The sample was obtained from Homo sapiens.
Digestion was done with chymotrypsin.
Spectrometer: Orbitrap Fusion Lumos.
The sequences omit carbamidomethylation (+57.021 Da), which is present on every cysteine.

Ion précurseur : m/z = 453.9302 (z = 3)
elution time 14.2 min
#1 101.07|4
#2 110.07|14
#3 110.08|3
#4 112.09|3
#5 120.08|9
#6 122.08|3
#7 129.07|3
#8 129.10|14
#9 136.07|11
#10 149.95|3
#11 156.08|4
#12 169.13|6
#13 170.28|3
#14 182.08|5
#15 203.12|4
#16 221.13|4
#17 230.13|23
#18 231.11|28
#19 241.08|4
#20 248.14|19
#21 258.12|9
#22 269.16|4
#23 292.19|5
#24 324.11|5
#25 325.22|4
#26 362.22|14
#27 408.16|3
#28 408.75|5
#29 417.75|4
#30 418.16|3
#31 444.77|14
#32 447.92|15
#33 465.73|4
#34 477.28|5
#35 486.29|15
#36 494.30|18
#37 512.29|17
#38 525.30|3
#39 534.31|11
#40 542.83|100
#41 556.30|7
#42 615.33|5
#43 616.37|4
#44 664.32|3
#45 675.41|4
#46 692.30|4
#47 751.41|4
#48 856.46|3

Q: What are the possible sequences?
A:
1. QFPVGRIHRHL	high

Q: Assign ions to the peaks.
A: 269.16 y2, 675.41 y5, 444.77 y7²⁺, 494.30 y8²⁺, 542.83 y9²⁺, 362.22 y9³⁺, 616.37 y10²⁺, 534.31 y9-NH3²⁺, 258.12 b2-H2O, 101.07 a1, 248.14 a2, 447.92 precursor-H2O³⁺, 110.07 Imm-H, 112.09 Imm-R-NH3, 120.08 Imm-F